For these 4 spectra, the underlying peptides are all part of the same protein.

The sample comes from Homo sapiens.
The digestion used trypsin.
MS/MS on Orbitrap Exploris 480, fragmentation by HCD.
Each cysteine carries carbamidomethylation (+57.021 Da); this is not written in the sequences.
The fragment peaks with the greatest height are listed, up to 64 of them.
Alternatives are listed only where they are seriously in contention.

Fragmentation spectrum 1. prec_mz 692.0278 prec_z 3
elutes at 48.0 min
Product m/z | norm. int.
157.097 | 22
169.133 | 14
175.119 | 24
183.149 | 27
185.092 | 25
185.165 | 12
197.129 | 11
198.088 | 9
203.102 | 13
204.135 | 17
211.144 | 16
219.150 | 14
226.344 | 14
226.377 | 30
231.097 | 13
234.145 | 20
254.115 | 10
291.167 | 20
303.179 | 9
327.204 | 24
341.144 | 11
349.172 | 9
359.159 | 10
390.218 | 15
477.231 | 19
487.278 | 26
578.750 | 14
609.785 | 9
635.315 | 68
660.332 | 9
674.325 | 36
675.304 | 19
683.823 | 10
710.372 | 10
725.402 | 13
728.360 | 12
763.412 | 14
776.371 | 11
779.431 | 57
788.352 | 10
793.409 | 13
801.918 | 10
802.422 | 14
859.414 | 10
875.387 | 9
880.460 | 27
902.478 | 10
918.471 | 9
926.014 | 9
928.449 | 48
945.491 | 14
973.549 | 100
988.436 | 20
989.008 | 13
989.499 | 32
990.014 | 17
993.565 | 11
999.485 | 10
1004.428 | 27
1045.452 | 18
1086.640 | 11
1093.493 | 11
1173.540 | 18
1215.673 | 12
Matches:
1. PSSSIQQMEIPLKPAYER (prob. 99%)
Fragment ions: 175.119 y1, 635.315 y5, 763.412 y6, 973.549 y8, 487.278 y8(2+), 1086.640 y9, 1215.673 y10, 801.918 y13(2+), 945.491 y16(2+), 989.008 y17(2+), 185.092 b2, 359.159 b4, 728.360 b7, 988.436 b9, 793.409 y13-NH3(2+), 254.115 b3-H2O, 341.144 b4-H2O, 157.097 a2, 802.422 y13(2+)+i

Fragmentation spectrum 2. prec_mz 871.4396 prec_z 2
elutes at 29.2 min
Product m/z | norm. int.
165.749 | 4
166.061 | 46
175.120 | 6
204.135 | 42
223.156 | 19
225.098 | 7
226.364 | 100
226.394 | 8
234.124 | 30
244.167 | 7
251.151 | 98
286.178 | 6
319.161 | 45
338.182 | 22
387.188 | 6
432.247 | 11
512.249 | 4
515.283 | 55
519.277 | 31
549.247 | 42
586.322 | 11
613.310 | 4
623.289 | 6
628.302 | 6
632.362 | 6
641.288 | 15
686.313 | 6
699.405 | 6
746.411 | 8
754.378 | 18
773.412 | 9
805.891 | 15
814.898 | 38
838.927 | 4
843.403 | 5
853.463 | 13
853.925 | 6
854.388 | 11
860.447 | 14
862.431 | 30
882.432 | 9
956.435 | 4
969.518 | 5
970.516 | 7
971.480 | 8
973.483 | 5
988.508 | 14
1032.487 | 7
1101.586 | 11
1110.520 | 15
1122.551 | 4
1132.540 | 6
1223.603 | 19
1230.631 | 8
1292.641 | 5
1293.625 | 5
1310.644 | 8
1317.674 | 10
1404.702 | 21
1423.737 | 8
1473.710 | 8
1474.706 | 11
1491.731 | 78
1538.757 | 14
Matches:
1. IHSSSEIQNNISLN[Deamidated]GK (prob. 99%)
Fragment ions: 204.135 y2, 319.161 y3, 432.247 y4, 519.277 y5, 632.362 y6, 746.411 y7, 860.447 y8, 988.508 y9, 1101.586 y10, 1230.631 y11, 1317.674 y12, 1404.702 y13, 1491.731 y14, 814.898 y15(2+), 251.151 b2, 338.182 b3, 512.249 b5, 641.288 b6, 754.378 b7, 882.432 b8, 1110.520 b10, 1223.603 b11, 1310.644 b12, 1423.737 b13, 1538.757 b14, 971.480 y9-NH3, 1473.710 y14-H2O, 1474.706 y14-NH3, 805.891 y15-H2O(2+), 1292.641 b12-H2O, 1293.625 b12-NH3, 223.156 a2, 862.431 prec-H2O(2+), 225.098 internal HS

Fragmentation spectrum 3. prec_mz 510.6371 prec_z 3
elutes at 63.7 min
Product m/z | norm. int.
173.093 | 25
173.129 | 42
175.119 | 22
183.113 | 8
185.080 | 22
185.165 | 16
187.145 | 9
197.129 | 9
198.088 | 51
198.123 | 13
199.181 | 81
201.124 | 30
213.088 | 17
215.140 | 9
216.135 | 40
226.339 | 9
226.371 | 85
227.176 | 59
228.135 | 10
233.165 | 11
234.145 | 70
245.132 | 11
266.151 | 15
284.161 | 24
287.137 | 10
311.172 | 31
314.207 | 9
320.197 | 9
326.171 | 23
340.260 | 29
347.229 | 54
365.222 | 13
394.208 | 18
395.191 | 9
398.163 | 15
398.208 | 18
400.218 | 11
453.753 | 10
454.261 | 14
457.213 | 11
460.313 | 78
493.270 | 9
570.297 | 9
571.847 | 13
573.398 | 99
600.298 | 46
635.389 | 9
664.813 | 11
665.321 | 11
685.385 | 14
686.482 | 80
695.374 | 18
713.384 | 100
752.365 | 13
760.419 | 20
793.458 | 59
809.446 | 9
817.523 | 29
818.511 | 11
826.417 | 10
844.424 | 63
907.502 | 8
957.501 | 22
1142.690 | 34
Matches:
1. ATSKPDIMIILLSK (prob. 99%)
Fragment ions: 234.145 y2, 347.229 y3, 460.313 y4, 573.398 y5, 686.482 y6, 817.523 y7, 1142.690 y10, 571.847 y10(2+), 173.093 b2, 600.298 b6, 713.384 b7, 844.424 b8, 957.501 b9, 216.135 y2-H2O, 695.374 b7-H2O, 826.417 b8-H2O, 685.385 a7, 173.129 internal LS-CO, 183.113 internal LS-H2O, 199.181 internal II-CO, 201.124 internal LS, 213.088 internal PD, 227.176 internal II, 245.132 internal IM, 314.207 internal LLS, 326.171 internal PDI, 340.260 internal IIL, 457.213 internal PDIM, 570.297 internal PDIMI

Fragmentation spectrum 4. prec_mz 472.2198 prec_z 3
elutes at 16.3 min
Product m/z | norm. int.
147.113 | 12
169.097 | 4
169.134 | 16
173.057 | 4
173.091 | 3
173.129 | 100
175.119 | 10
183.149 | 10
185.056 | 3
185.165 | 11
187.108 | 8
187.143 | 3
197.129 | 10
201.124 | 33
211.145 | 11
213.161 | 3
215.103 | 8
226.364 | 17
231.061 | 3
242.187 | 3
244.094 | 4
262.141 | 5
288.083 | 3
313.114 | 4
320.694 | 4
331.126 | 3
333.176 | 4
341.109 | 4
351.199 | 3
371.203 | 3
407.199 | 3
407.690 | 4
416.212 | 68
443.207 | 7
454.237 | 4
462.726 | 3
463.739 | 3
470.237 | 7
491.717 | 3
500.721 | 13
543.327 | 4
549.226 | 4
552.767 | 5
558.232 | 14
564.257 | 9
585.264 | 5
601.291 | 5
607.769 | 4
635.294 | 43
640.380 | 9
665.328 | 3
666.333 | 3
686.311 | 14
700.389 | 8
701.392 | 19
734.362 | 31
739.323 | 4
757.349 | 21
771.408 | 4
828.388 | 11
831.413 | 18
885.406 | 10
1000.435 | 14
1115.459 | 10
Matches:
1. SLVDN[Deamidated]GAATDHADK (prob. 99%)
Fragment ions: 147.113 y1, 262.141 y2, 333.176 y3, 470.237 y4, 585.264 y5, 686.311 y6, 757.349 y7, 828.388 y8, 885.406 y9, 443.207 y9(2+), 1000.435 y10, 500.721 y10(2+), 1115.459 y11, 558.232 y11(2+), 607.769 y12(2+), 201.124 b2, 491.717 y10-H2O(2+), 549.226 y11-H2O(2+), 173.129 a2, 173.057 internal N[Deamidated]G, 173.091 internal AT, 185.165 internal LV-CO, 187.108 internal VD-CO, 213.161 internal LV, 215.103 internal VD, 231.061 internal DN[Deamidated], 244.094 internal N[Deamidated]GA, 288.083 internal DN[Deamidated]G

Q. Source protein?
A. Protein TANC2 (TANC2, Q9HCD6).